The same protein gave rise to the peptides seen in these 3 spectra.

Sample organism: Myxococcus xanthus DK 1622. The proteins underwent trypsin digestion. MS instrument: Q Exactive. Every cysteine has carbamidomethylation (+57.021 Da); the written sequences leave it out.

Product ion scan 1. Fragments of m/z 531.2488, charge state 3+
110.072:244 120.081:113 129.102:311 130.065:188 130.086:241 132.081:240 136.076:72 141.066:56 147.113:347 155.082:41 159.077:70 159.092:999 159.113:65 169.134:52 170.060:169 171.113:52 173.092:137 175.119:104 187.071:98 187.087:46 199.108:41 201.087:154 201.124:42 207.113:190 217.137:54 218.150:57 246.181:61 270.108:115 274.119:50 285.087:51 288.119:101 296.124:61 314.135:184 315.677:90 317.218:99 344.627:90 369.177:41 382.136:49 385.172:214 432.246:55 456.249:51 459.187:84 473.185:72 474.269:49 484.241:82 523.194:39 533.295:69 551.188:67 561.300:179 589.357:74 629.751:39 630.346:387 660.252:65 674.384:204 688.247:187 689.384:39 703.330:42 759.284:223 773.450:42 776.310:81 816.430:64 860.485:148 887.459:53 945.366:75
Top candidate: WDEHHAWPTDAVK
Probability: 0.99
Ions assigned: imm(H) (110.072), y1-H2O (129.102), y1-NH3 (130.086), y1 (147.113), imm(W) (159.092), y3²⁺ (159.113), y2 (246.181), TDA-H2O internal (270.108), a2 (274.119), TDA internal (288.119), PTD-H2O internal (296.124), PTD internal (314.135), y6²⁺ (315.677), y3 (317.218), DEH internal (382.136), PTDA internal (385.172), y4 (432.246), PTDAV internal (484.241), y5 (533.295), y6 (630.346), y12²⁺ (703.330), b6 (776.310), y7 (816.430), y8 (887.459)

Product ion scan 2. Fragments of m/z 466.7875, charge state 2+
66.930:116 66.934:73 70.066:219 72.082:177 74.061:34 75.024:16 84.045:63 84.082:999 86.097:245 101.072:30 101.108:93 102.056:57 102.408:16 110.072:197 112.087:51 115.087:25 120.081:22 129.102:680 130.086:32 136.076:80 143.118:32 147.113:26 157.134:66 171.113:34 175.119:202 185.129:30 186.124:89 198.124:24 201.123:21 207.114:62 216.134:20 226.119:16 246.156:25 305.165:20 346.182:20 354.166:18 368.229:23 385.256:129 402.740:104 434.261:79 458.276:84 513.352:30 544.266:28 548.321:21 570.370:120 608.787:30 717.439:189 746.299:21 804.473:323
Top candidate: KSFGKPIR
Probability: 0.99
Ions assigned: imm(P) (70.066), imm(K-NH3) (84.082), imm(L/I) (86.097), a1 (101.108), imm(R-NH3) (112.087), imm(F) (120.081), y1 (175.119), b2-H2O (198.124), b2 (216.134), b3-NH3 (346.182), y3-NH3 (368.229), y3 (385.256), y7²⁺ (402.740), precursor-NH3²⁺ (458.276), y4 (513.352), b5 (548.321), y5 (570.370), y6 (717.439), y7 (804.473)

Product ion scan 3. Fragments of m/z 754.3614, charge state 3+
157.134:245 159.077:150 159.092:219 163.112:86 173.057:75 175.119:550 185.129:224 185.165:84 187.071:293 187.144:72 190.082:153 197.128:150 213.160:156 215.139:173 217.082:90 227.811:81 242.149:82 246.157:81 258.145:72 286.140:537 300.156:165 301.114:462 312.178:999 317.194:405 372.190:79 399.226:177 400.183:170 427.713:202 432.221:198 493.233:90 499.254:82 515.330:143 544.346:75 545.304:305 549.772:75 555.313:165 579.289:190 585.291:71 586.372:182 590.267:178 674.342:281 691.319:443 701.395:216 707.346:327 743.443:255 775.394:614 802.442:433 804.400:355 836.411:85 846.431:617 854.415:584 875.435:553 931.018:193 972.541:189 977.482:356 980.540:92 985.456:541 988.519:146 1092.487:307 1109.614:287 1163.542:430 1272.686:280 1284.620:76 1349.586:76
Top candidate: EHQAIQFMIADMATEIDAAR
Probability: 0.99
Ions assigned: AI-CO internal (157.134), AD-CO internal (159.077), y1 (175.119), AI internal (185.129), AD internal (187.071), IQ internal (242.149), y2 (246.157), IAD internal (300.156), y3 (317.194), b7²⁺ (427.713), y4 (432.221), b8²⁺ (493.233), y5 (545.304), b9²⁺ (549.772), b5 (579.289), b10²⁺ (585.291), y6 (674.342), b6 (707.346), y7 (775.394), b7-H2O (836.411), y8 (846.431), b7 (854.415), y9 (977.482), b8 (985.456), y10 (1092.487), y11 (1163.542), b11 (1284.620)
Probable second peptide in the scan: DGQVVIRPIMYIALTYDHR, 3+, precursor 754.07. Ions: b2 (173.057), b3 (301.114), y2 (312.178), b4 (400.183), b5 (499.254), y4 (590.267), y5 (691.319), y6 (804.400), y7 (875.435), y8 (988.519), b10 (1109.614), b11 (1272.686)

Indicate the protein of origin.
Cyclohexane-1-carbonyl-CoA dehydrogenase (MXAN_3797, Q1D5U4).

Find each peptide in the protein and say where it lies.
WDEHHAWPTDAVK (31-43), KSFGKPIR (269-276), EHQAIQFMIADMATEIDAAR (277-296).

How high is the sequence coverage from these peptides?
Coverage by residue: 41 of 380 (11%).